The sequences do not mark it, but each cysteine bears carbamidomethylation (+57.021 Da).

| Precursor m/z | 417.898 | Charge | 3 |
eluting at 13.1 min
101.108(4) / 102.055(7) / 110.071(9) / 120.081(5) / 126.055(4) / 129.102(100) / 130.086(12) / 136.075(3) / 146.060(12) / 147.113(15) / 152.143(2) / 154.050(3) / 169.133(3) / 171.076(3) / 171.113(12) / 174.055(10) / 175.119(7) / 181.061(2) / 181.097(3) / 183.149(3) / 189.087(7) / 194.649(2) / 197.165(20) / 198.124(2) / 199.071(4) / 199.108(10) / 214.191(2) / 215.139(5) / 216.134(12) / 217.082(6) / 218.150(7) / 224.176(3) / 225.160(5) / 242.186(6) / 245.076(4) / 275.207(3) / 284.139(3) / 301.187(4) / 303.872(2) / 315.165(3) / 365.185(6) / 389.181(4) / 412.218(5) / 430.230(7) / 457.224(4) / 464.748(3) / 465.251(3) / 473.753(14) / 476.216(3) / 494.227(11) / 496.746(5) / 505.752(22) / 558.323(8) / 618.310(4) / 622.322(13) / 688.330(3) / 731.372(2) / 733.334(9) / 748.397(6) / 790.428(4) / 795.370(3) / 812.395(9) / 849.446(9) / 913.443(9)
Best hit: KIPTW[+3.9949]KEM[+15.9949]AK 0.90
Monoisotopic mass: 1250.6693 Da | Share of listed intensity explained: 61% | Backbone bonds with an ion: 8 of 9 | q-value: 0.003 | Residues whose order the peaks leave open: K1-I2
Peak identities: {"a1": 101.11, "Imm-E": 102.06, "y1-H2O": 129.10, "y1-NH3": 130.09, "y1": 147.11, "a2": 214.19, "y2": 218.15, "b2-H2O": 224.18, "b2-NH3": 225.16, "b2": 242.19, "y3-CH4SO": 301.19, "y3": 365.19, "internal PTW[+3.9949]": 389.18, "p-NH3^3": 412.22, "y4-CH4SO": 430.23, "y7^2": 457.22, "y8-CH4SO^2": 473.75, "y4-H2O": 476.22, "y4": 494.23, "y8-H2O^2": 496.75, "y8^2": 505.75, "y5-CH4SO": 558.32, "y5": 622.32, "y6-CH4SO": 748.40, "y6-NH3": 795.37, "y6": 812.40, "y7-CH4SO": 849.45, "y7": 913.44}

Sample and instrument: Sample organism: Homo sapiens. Peptides were generated by digestion with trypsin. The instrument in this experiment was Q Exactive; ions were fragmented by HCD.